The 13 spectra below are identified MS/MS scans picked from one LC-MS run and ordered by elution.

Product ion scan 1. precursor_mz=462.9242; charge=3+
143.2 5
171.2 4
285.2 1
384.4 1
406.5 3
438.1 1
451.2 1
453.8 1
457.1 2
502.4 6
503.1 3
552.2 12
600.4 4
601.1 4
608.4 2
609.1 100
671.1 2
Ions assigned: 502.4 y8++; 552.2 y9++ +V; 609.1 y10++ +N; 406.5 y10+++; 171.2 b2+ +GL
Peptide call: GLNVEEVTELRK
Confidence in the match: 90%
Not ruled out: none
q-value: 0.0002

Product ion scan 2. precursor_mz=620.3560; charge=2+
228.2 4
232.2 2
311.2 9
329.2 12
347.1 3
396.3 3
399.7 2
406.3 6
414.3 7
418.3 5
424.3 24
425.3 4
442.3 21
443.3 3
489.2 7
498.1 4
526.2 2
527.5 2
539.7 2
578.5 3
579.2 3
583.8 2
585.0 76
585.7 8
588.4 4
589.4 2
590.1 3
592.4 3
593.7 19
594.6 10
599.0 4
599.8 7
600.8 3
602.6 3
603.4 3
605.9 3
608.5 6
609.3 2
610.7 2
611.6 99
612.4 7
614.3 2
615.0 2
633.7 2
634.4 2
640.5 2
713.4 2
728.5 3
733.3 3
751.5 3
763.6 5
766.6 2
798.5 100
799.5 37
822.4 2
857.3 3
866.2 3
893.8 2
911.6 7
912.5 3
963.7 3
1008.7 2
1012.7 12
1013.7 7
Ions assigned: 232.2 y2+ +GR; 418.3 y4+ +AD; 489.2 y5+ +A; 588.4 y6+ +V; 798.5 y8+ +PI; 911.6 y9+ +L; 1012.7 y10+ +T; 228.2 b2+ +LN; 442.3 b4+ +TL; 751.5 b7+ +PIV; 1008.7 b10+ +AAD; 311.2 b3-H2O+; 424.3 b4-H2O+; 634.4 b6-H2O+; 414.3 a4+; 329.2 b3+ or y3-H2O+; 611.6 precursor-H2O++; 443.3 b4+ iso1; 589.4 y6+ iso1; 799.5 y8+ iso1; 912.5 y9+ iso1; 1013.7 y10+ iso1
Peptide call: LNTLPIVAADGR
Confidence in the match: 99%
Not ruled out: none
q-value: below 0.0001

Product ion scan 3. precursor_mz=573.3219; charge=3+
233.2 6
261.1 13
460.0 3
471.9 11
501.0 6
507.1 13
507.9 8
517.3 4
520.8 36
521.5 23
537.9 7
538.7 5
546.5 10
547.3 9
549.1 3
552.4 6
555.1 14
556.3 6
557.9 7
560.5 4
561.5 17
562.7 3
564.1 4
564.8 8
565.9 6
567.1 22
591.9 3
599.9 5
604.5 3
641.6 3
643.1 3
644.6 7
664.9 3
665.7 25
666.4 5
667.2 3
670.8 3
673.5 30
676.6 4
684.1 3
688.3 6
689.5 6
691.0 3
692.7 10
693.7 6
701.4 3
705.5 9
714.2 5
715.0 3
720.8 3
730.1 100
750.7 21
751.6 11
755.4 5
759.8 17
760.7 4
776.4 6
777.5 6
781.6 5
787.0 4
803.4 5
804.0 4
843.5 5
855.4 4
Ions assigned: 517.3 y5+; 604.5 y6+ +S; 705.5 y7+ +T; 776.4 y8+ +A; 537.9 y12++; 759.8 y16++; 843.5 b9+; 471.9 b10++ +V; 507.1 b11++ +A
Peptide call: TVLVAC(+57.02)GAAVATSTVVAK
Confidence in the match: 90%
Not ruled out: none
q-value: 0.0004

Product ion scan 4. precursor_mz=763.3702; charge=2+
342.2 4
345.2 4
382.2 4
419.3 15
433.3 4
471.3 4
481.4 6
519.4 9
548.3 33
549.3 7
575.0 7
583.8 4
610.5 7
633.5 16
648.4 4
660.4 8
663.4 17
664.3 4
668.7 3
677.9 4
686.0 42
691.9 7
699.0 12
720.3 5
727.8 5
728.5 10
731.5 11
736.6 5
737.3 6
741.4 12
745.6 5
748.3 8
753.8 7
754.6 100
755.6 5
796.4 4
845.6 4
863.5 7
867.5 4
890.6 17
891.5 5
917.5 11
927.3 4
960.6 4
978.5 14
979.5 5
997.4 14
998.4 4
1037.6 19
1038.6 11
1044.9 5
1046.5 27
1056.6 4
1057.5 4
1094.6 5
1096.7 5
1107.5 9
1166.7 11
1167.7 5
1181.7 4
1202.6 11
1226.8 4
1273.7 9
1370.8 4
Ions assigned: 419.3 y3+ +FPR; 548.3 y4+ +E; 663.4 y5+ +D; 890.6 y7+ +KV; 1037.6 y8+ +F; 519.4 y8++; 1166.7 y9+ +E; 633.5 y10++ +V; 699.0 y11++ +M; 863.5 b7+; 978.5 b8+ +D; 1107.5 b9+ +E; 342.2 b3-H2O+; 471.3 b4-H2O+; 845.6 b7-H2O+; 960.6 b8-H2O+; 754.6 precursor-H2O++; 549.3 y4+ iso1; 664.3 y5+ iso1; 891.5 y7+ iso1; 979.5 b8+ iso1; 1038.6 y8+ iso1; 1167.7 y9+ iso1
Peptide call: EMVEFKVDEFPR
Confidence in the match: 99%
Not ruled out: none
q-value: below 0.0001

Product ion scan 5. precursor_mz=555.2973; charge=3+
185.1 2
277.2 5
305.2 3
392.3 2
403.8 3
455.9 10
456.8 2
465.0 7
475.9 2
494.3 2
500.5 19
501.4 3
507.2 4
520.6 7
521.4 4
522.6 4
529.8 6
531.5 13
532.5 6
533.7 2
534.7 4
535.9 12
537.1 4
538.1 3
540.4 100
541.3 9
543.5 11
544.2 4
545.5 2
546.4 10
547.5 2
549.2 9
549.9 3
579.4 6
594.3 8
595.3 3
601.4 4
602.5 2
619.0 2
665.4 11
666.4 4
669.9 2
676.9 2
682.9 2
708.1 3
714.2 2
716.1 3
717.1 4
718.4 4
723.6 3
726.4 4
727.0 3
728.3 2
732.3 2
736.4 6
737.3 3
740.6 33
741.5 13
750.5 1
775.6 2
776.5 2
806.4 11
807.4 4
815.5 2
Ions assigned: 392.3 y4+; 507.2 y5+ +D; 594.3 y6+ +S; 665.4 y7+ +A; 736.4 y8+ +A; 601.4 b6+; 815.5 b8+ +LT; 500.5 b10++ +LA; 535.9 b11++ +A; 455.9 b9-H2O++; 595.3 y6+ iso1; 602.5 b6+ iso1; 666.4 y7+ iso1; 737.3 y8+ iso1
Peptide call: LSETAVLTLAASDGTSK
Confidence in the match: 90%
Not ruled out: none
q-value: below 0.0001

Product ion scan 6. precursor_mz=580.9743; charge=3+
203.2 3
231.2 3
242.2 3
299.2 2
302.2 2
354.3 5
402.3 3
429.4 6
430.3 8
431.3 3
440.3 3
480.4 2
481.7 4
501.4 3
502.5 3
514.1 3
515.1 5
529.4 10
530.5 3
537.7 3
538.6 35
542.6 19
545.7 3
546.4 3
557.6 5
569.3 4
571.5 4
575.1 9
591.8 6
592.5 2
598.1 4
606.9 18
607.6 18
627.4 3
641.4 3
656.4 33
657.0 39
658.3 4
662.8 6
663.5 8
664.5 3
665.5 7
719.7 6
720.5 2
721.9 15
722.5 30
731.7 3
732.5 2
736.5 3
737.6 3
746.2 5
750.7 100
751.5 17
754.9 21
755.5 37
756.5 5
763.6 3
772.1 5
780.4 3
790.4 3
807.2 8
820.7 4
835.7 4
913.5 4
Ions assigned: 429.4 y4+; 641.4 y6+ +VI; 514.1 y9++ +FTH; 606.9 y11++ +EG; 656.4 y12++ +V; 721.9 y13++ +M; 750.7 y14++ +G; 807.2 y15++ +L; 538.6 y15+++; 835.7 y16++ +G; 242.2 b3+ +AGL; 299.2 b4+ +G; 430.3 b5+ +M; 529.4 b6+ +V; 658.3 b7+ +E; 542.6 y10++ or y5+; 575.1 precursor-H2O+++; 431.3 b5+ iso1; 530.5 b6+ iso1
Peptide call: AGLGMVEGFTHVIPNAK
Confidence in the match: 99%
Not ruled out: none
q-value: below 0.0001

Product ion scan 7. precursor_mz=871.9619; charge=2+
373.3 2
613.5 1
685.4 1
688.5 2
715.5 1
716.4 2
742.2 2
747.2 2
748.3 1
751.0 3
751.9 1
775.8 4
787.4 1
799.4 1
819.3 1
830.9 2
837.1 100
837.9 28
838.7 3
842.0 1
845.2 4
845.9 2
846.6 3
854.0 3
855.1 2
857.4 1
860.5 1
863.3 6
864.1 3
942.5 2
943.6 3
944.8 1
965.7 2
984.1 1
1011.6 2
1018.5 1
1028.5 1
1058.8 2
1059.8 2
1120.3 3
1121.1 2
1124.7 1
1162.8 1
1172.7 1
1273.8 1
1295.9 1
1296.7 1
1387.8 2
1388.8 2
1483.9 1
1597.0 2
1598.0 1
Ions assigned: 943.6 y8+; 1058.8 y9+ +D; 1387.8 y12+ +NTN; 751.0 y13++ +I; 742.2 y13-H2O++; 1011.6 b9-NH3+; 863.3 precursor-H2O++; 944.8 y8+ iso1; 1059.8 y9+ iso1; 1388.8 y12+ iso1
Peptide call: IEINTNDLDDQVLIK
Confidence in the match: 90%
Not ruled out: none
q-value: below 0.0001

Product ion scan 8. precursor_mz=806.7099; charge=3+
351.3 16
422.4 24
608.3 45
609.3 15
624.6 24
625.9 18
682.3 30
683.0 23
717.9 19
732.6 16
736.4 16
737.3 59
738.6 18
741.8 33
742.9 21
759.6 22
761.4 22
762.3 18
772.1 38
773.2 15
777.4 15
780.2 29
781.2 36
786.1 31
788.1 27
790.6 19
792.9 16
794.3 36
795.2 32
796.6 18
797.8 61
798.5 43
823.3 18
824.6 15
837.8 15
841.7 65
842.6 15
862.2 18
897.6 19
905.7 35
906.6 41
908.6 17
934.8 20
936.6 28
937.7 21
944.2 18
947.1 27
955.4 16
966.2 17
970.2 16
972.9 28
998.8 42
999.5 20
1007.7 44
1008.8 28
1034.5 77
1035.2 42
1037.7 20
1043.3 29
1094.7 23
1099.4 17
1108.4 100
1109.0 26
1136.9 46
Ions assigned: 351.3 y3+ +FGK; 422.4 y4+ +A; 608.3 y6+ +GE; 737.3 y7+ +E; 936.6 y9+ +QA; 736.4 y14++; 1007.7 y20++; 1043.3 y21++ +A; 761.4 b8+; 1094.7 b11+ +GEM(+15.99); 741.8 b15++; 841.7 b17++ +QA; 905.7 b18++ +E; 1034.5 b21++ +GEA; 1108.4 b22++ +F; 1136.9 b23++ +G; 682.3 b14-H2O++; 934.8 b19++ or y18-H2O++; 609.3 y6+ iso1; 937.7 y9+ iso1
Peptide call: SFVAGADIGEM(+15.99)SSLTQAEGEAFGK
Confidence in the match: 90%
Not ruled out: none
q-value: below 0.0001

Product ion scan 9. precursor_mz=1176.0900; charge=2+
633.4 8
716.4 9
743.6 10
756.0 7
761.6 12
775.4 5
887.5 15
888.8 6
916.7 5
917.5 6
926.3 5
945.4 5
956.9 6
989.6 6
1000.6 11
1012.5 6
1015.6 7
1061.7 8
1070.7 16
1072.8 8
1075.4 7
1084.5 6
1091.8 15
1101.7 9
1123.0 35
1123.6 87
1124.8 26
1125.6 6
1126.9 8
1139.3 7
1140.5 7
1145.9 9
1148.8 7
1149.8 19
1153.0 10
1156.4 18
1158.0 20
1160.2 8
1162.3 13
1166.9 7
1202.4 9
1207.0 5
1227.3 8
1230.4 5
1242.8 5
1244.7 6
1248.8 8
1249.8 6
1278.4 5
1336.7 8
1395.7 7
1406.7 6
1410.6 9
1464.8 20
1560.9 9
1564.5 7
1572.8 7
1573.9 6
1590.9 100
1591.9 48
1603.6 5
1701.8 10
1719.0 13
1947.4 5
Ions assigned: 716.4 y6+; 887.5 y8+ +GN; 1000.6 y9+ +I; 1101.7 y10+ +T; 1248.8 y11+ +F; 1406.7 y13+ +GT; 1590.9 y15+ +PS; 1719.0 y16+ +Q; 916.7 y17++ +I; 633.4 b6+; 761.6 b7+ +Q; 1464.8 b14+; 1572.8 y15-H2O+; 1701.8 y16-NH3+; 743.6 b7-H2O+; 1249.8 y11+ iso1; 1591.9 y15+ iso1
Peptide call: IVYSGIQPSGTFTIGNYFGAMK
Confidence in the match: 90%
Not ruled out: none
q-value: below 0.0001

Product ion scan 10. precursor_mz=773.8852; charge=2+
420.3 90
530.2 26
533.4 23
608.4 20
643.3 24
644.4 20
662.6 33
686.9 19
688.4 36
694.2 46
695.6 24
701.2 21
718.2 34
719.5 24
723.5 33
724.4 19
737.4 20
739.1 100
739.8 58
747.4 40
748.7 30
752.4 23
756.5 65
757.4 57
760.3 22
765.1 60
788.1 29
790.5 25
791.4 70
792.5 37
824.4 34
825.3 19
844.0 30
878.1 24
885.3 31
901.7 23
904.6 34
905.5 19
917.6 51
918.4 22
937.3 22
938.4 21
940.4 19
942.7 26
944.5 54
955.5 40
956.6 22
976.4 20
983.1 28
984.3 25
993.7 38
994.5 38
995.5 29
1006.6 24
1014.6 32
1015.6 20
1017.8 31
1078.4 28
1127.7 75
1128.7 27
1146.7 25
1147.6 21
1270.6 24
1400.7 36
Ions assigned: 420.3 y3+ +C(+57.02)LK; 533.4 y4+ +L; 662.6 y5+ +E; 791.4 y6+ +E; 904.6 y7+ +L; 1017.8 y8+ +L; 1146.7 y9+ +E; 530.2 b5+; 643.3 b6+ +L; 756.5 b7+ +L; 1014.6 b9+ +EE; 1127.7 b10+ +L; 1400.7 b12+ +C(+57.02)L; 765.1 precursor-H2O++; 792.5 y6+ iso1; 905.5 y7+ iso1; 1015.6 b9+ iso1; 1147.6 y9+ iso1
Peptide call: DGDIELLEELC(+57.02)LK
Confidence in the match: 99%
Not ruled out: none
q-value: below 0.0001

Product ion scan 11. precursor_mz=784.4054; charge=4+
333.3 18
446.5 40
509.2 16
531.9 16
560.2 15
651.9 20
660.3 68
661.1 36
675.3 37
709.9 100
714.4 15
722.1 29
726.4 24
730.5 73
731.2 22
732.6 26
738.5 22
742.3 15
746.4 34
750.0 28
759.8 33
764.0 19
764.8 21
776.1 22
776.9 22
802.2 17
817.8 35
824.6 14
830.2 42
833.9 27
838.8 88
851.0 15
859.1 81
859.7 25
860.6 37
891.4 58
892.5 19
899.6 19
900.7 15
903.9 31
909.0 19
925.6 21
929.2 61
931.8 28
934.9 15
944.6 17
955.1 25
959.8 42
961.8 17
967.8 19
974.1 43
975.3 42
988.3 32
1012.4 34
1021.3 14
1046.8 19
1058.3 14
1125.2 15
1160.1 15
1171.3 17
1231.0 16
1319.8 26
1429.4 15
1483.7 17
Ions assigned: 333.3 y3+ +VSK; 446.5 y4+ +L; 675.3 y6+ +QT; 746.4 y7+ +A; 817.8 y8+ +A; 959.8 y10+ +AA; 730.5 y15++; 859.1 y18++ +GVT; 909.0 y19++ +V; 1058.3 y22++ +VEA; 891.4 b8+; 1319.8 b12+; 838.8 b16++; 1231.0 b25++; 899.6 y19-H2O++; 726.4 b7-H2O+; 892.5 b8+ iso1
Peptide call: QIAPNYGFEVEAVGVTNASEVAAAAQTLVSK
Confidence in the match: 90%
Not ruled out: none
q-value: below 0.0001

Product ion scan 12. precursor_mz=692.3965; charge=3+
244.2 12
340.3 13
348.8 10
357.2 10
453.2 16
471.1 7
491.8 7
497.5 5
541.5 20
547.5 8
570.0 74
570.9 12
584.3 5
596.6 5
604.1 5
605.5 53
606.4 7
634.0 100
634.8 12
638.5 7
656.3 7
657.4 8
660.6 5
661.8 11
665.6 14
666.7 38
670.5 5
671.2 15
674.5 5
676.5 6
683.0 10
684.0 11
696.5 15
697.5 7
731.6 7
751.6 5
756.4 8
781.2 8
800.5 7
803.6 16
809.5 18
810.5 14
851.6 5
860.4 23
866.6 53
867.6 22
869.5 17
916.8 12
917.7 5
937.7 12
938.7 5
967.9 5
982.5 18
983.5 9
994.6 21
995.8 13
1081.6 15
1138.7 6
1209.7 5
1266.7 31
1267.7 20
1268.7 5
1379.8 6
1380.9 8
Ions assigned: 244.2 y2+ +PK; 357.2 y3+ +L; 696.5 y6+ +PLE; 348.8 y6++; 809.5 y7+ +L; 866.6 y8+ +G; 937.7 y9+ +A; 994.6 y10+ +G; 547.5 y11++ +V; 604.1 y12++ +I; 660.6 y13++ +I; 756.4 b9+; 869.5 b10+ +I; 982.5 b11+ +I; 491.8 b11++; 1081.6 b12+ +V; 541.5 b12++; 1138.7 b13+ +G; 570.0 b13++; 1209.7 b14+ +A; 605.5 b14++; 1266.7 b15+ +G; 634.0 b15++; 1379.8 b16+ +L; 860.4 b19++ +PLE; 916.8 b20++ +L; 340.3 y3-NH3+; 453.2 b6-H2O+; 657.4 a8+; 697.5 y6+ iso1; 867.6 y8+ iso1; 938.7 y9+ iso1; 983.5 b11+ iso1; 1267.7 b15+ iso1
Peptide call: AAADAAVDAIIVGAGLPLELPK
Confidence in the match: 99%
Not ruled out: none
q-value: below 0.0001

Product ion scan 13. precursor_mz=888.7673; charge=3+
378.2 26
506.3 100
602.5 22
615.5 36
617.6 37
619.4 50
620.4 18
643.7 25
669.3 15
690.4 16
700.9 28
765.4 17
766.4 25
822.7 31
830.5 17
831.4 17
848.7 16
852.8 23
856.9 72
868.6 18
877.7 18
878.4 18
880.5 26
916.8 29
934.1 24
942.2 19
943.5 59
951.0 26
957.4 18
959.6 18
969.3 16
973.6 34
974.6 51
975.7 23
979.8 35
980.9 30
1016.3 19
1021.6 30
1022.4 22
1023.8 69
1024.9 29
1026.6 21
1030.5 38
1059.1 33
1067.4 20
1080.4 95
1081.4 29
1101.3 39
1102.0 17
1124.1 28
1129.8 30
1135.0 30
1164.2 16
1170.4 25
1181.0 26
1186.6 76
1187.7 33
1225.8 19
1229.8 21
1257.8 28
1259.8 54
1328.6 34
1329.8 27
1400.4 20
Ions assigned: 378.2 y3+ +AC(+57.02)K; 506.3 y4+ +Q; 619.4 y5+ +I; 1021.6 y8+ +C(+57.02)EI; 974.6 y18++; 830.5 b8+; 959.6 b9+ +E; 1030.5 b10+ +A; 1186.6 b12+ +GV; 1257.8 b13+ +A; 1328.6 b14+ +A; 822.7 b17++ +AML; 1023.8 b20++ +C(+57.02)EI; 1080.4 b21++ +I; 1259.8 b24++ +QAC(+57.02); 620.4 y5+ iso1; 1187.7 b12+ iso1; 1329.8 b14+ iso1
Peptide call: TNMLADALEAGVAAAMLC(+57.02)EIIQAC(+57.02)K
Confidence in the match: 99%
Not ruled out: none
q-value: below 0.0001

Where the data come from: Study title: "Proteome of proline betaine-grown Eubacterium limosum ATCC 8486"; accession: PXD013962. The sample was prepared from Eubacterium limosum. Sample conditions: strain: ATCC 8486; material: cells; medium: defined medium with 50 mM proline betaine; treatment: growth substrate proline betaine. Digestion of the proteins employed trypsin. The instrument used was Orbitrap Fusion. Low-resolution MS/MS; allow 0.5 m/z on fragment masses.